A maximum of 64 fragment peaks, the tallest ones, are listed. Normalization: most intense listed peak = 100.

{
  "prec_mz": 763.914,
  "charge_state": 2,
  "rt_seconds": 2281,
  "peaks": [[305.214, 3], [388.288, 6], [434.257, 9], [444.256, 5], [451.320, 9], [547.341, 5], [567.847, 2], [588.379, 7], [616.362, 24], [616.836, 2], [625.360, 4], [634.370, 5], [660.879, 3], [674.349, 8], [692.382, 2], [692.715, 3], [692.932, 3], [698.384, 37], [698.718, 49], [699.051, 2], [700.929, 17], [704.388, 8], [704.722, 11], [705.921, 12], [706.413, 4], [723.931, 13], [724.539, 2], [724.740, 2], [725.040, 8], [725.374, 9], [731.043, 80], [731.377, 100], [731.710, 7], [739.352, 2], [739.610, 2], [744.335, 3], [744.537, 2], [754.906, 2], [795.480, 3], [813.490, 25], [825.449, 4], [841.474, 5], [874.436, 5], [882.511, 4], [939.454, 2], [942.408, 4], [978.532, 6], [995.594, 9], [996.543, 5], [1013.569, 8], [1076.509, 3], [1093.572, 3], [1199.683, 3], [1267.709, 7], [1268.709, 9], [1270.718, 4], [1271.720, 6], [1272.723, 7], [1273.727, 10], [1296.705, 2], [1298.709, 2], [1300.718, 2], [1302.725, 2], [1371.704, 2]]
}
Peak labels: y1 (451.320); y2 (588.379); y4 (813.490); y6 (1093.572); b1 (434.257); b2 (547.341); b5 (939.454); b6 (1076.509); y4-H2O (795.480); y5-H3PO4 (882.511); y6-H3PO4 (995.594); b3-H3PO4 (616.362); b5-H3PO4 (841.474); b6-H3PO4 (978.532); parent-H2O++ (754.906); tag ion (305.214)
Top hit: [+304.2071]-ELS[+79.9663]PQHK[+304.2071] - 99%
Modified residues: a TMTpro tag on the N-terminus, phosphorylation on S3 and a TMTpro tag on K7
Formula: C52[13C]14H110N13[15N]4O21P
Theoretical neutral mass: 1525.8151 Da
Bond coverage: 5 of 6
Neutral mass: 1525.813 Da

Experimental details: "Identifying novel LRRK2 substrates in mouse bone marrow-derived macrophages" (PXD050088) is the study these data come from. This one is from Mus musculus. Sample conditions: material: bone marrow-derived macrophages. Protease used: trypsin. MS instrument: Orbitrap Eclipse | fragmentation: CID.